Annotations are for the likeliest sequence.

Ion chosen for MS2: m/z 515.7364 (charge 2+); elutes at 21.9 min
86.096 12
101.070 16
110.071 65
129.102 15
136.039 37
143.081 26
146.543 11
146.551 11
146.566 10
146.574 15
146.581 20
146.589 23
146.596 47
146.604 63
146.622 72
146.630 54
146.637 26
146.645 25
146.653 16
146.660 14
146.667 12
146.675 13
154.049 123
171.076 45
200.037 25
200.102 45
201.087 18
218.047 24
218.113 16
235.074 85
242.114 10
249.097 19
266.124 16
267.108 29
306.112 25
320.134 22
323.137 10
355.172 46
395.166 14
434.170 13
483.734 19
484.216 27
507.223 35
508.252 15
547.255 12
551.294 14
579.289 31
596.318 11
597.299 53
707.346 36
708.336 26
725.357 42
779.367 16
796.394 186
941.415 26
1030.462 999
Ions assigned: y2 +QA = 218.113; y3 +H = 355.172; y4 +E = 484.216; y5 +L = 597.299; y6 +Q = 725.357; y7 +A = 796.394; b2 +SM[Oxidation] = 235.074; b3 +A = 306.112; b4 +Q = 434.170; b5 +L = 547.255; b8 +EHQ = 941.415; y2-H2O = 200.102; y2-NH3 = 201.087; y5-H2O = 579.289; y6-H2O = 707.346; y6-NH3 = 708.336; y7-NH3 = 779.367; b2-CH4SO = 171.076; b3-CH4SO = 242.114; precursor-CH4SO++ = 483.734; precursor-NH3++ = 507.223; precursor = 1030.462; int. EHQ = 395.166; int. QLEH = 508.252; immonium L/I = 86.096; immonium Q = 101.070; immonium H = 110.071
Match: SM[Oxidation]AQLEHQA
Match probability: 99%
PTMs: oxidation on M2
Formula: C41H67N13O16S
Theoretical neutral mass: 1029.4549 Da
Cleavages seen: 7 of 8
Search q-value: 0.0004
Organism: Homo sapiens
Neutral mass: 1029.458 Da

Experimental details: Source organism: Homo sapiens. A protease was not used on the sample before the peptides were measured. Spectrometer: Orbitrap Fusion.